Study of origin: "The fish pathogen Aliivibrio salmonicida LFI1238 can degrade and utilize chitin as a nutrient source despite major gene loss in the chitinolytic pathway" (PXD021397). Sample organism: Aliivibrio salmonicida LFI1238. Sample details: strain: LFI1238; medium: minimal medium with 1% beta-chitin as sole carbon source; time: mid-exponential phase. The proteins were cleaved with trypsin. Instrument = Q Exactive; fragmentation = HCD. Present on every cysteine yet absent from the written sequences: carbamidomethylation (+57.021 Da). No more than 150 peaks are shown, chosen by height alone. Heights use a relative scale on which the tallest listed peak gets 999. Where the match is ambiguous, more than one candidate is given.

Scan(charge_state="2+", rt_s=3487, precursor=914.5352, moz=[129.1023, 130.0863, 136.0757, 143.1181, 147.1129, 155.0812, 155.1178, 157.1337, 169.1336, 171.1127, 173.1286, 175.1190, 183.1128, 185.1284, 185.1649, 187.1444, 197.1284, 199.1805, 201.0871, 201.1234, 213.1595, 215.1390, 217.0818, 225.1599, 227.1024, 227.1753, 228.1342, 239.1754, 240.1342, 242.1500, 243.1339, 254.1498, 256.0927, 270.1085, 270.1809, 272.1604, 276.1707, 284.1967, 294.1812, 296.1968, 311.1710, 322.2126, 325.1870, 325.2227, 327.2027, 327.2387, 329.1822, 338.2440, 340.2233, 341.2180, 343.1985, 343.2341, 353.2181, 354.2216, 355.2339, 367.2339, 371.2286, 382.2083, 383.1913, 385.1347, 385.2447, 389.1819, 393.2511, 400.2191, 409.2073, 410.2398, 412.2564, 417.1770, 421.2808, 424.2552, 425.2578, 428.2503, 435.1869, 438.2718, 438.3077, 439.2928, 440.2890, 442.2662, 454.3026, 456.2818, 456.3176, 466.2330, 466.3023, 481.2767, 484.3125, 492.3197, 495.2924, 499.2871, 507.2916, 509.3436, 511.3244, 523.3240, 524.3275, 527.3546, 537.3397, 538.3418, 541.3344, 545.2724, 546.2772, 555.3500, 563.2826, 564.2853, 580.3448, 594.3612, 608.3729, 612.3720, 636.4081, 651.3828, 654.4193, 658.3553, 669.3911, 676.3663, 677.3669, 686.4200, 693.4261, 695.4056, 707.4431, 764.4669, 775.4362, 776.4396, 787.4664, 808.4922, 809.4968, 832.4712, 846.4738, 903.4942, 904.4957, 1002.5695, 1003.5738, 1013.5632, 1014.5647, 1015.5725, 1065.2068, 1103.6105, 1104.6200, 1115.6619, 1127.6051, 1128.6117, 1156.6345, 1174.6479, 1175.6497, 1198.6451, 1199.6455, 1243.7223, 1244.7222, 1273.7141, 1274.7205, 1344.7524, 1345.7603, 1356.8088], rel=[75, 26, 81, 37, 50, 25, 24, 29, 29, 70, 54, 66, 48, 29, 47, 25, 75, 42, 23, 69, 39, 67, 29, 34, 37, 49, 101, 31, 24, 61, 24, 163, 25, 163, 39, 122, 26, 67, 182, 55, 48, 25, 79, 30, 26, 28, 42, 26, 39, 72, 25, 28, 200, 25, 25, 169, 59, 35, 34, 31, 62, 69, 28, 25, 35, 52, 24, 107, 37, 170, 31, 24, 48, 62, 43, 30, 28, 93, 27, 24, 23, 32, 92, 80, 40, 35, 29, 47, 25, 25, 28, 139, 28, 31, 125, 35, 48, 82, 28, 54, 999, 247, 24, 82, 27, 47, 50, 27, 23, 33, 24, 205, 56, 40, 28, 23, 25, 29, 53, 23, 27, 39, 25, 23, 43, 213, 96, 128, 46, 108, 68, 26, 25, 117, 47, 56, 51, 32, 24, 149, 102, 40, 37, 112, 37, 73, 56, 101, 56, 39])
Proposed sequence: LGLTVAVATVGAVLPGDFK - 0.99
Monoisotopic mass: 1827.0506 Da; Share of listed intensity explained: 62%; Cleavages seen: 17 of 18; Taxon: Aliivibrio salmonicida; Observed mass: 1827.056 Da; Order taken from the database: L1-G2
Fragment matches: y1 147.1129, y2 294.1812, y3 409.2073, y4 466.2330, y5 563.2826, y6 676.3663, y7 775.4362, y8 846.4738, y9 903.4942, y10 1002.5695, y11 1103.6105, y12 1174.6479, y13 1273.7141, y14 1344.7524, b2 171.1127, b3 284.1967, b4 385.2447, b5 484.3125, b6 555.3500, b7 654.4193, y1-H2O 129.1023, y1-NH3 130.0863, y2-H2O 276.1707, y5-H2O 545.2724, y6-H2O 658.3553, y12-H2O 1156.6345, b4-H2O 367.2339, b5-H2O 466.3023, b6-H2O 537.3397, b7-H2O 636.4081, b8-H2O 707.4431, b9-H2O 808.4922, a2 143.1181, a5 456.3176, a6 527.3546, PG internal 155.0812, TV-CO internal 173.1286, TV-H2O internal 183.1128, VL-CO internal 185.1649, LT-CO internal 187.1444, LT-H2O internal 197.1284, TV internal 201.1234, VL internal 213.1595, LT internal 215.1390, VGA internal 228.1342, AVA internal 242.1500, GLT-H2O internal 254.1498, PGD internal 270.1085, VAV internal 270.1809, GLT internal 272.1604, VGAV internal 327.2027, ATVG internal 329.1822, VAVA internal 341.2180, AVAT internal 343.1985, GLTV internal 371.2286, LPGD internal 383.1913, PGDF internal 417.1770, b6-H2O isotope 538.3418, y5-H2O isotope 546.2772, y5 isotope 564.2853, y6 isotope 677.3669, y7 isotope 776.4396, b9-H2O isotope 809.4968, y9 isotope 904.4957, y10 isotope 1003.5738, y11 isotope 1104.6200, y12 isotope 1175.6497, y13 isotope 1274.7205, y14 isotope 1345.7603